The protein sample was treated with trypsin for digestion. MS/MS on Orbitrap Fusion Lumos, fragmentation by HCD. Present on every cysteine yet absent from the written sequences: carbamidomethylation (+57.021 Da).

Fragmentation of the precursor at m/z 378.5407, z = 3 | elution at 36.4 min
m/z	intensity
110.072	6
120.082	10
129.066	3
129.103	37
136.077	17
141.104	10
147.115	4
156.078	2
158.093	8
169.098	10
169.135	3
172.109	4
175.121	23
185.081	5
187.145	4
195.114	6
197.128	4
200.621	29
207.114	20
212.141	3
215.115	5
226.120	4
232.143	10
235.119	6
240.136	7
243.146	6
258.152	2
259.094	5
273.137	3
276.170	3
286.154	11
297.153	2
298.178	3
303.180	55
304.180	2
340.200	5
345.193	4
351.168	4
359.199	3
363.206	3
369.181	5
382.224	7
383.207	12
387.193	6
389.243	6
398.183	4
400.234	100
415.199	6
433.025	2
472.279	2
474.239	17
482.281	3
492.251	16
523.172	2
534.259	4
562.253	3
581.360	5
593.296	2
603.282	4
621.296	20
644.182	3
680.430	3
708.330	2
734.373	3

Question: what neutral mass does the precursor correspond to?
1132.600 Da, found by subtracting 1.00728 from the m/z and multiplying the difference by 3.

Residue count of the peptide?
10 residues in total.

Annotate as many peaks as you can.
y1 +R at 175.12, y2 +G at 232.14, y3 +A at 303.18, y4 +P at 400.23, y4^2+ at 200.62, b3 +SFK at 363.21, b4 +Q(deam) at 492.25, b5 +E at 621.30, b6 +I at 734.37, y1-NH3 at 158.09, y2-NH3 at 215.12, y3-NH3 at 286.15, y4-H2O at 382.22, y4-NH3 at 383.21, b3-H2O at 345.19, b4-H2O at 474.24, b5-H2O at 603.28, a2 at 207.11, a5 at 593.30, int AG at 129.07, int PA-CO at 141.10, int PA at 169.10, int PAG at 226.12, int Q(deam)E at 259.09, int KQ(deam)E-H2O at 369.18, int KQ(deam)E at 387.19, int FKQ(deam)E at 534.26, Imm-F at 120.08

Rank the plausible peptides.
SFKQ(deam)EIPAGR
P(correct): 99%

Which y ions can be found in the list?
y1, y2, y3 and y4.

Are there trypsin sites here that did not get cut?
Total missed: 1 (after K3).